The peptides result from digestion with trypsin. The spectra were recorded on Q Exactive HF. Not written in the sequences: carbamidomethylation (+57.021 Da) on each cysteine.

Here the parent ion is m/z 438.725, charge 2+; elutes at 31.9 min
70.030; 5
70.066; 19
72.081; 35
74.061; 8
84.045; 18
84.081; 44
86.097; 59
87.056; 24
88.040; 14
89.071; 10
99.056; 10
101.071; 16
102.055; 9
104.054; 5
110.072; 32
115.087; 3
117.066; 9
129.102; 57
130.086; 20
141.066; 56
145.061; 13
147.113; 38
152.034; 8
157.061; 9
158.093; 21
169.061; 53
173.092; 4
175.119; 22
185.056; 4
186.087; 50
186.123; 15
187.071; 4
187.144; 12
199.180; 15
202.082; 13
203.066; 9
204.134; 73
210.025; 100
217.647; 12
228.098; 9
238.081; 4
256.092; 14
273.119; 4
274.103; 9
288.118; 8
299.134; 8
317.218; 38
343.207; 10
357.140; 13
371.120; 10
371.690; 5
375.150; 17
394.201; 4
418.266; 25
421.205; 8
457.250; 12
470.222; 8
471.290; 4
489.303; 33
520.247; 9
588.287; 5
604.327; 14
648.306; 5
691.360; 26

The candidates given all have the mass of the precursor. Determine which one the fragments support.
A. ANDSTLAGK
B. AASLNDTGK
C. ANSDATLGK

Selected: C, ANSDATLGK.

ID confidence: 99%
Annotation: 74.061 (imm. T), 84.081 (imm. K-NH3), 86.097 (imm. L/I), 87.056 (imm. N), 88.040 (imm. D), 129.102 (y1-H2O), 130.086 (y1-NH3), 147.113 (y1), 158.093 (a2), 169.061 (b2-NH3), 186.087 (b2), 186.123 (y2-H2O), 204.134 (y2), 256.092 (b3-NH3), 273.119 (b3), 274.103 (internal-SDA), 288.118 (internal-DAT), 317.218 (y3), 371.120 (b4-NH3), 375.150 (internal-SDAT), 394.201 (y8-H2O^2+), 418.266 (y4), 471.290 (y5-H2O), 489.303 (y5), 604.327 (y6), 691.360 (y7)